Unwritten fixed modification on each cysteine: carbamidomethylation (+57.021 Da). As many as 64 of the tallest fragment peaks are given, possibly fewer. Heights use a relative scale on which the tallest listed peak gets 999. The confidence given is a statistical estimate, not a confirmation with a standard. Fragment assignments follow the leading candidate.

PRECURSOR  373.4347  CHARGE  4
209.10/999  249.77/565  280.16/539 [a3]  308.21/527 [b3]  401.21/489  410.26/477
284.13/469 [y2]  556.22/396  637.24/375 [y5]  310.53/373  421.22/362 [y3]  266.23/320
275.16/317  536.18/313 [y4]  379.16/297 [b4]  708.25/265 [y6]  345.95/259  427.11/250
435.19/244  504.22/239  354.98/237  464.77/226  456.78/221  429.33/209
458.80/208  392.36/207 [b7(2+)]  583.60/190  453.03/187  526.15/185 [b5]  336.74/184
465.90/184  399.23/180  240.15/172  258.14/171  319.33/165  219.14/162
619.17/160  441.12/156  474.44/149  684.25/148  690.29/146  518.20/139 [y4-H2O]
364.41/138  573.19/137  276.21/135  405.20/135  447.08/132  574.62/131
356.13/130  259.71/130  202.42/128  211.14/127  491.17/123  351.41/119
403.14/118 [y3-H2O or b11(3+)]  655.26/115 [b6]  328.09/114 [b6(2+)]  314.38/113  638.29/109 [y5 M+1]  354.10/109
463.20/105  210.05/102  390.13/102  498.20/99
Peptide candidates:
1. VAHAFEQATDHHK (0.99)
Chemical formula: C65H95N21O20 | Monoisotopic mass: 1489.7062 Da | Mass error: +2.3 ppm | Matched intensity: 28% | Cleavages seen: 9 of 12 | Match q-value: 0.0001 | Measured neutral mass: 1489.710 Da

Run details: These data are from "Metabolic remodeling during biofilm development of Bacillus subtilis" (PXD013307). Sample organism: Bacillus subtilis subsp. subtilis NCIB 3610 = ATCC 6051 = DSM 10. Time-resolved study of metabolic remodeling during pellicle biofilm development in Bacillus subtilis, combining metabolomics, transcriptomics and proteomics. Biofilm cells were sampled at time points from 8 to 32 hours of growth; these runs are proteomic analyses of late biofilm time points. Recorded for this sample: strain: NCIB 3610; material: pellicle biofilm cells; time: 32 h. Proteolysis: trypsin. MS/MS fragmentation: HCD. Low-resolution MS/MS; allow 0.5 m/z on fragment masses.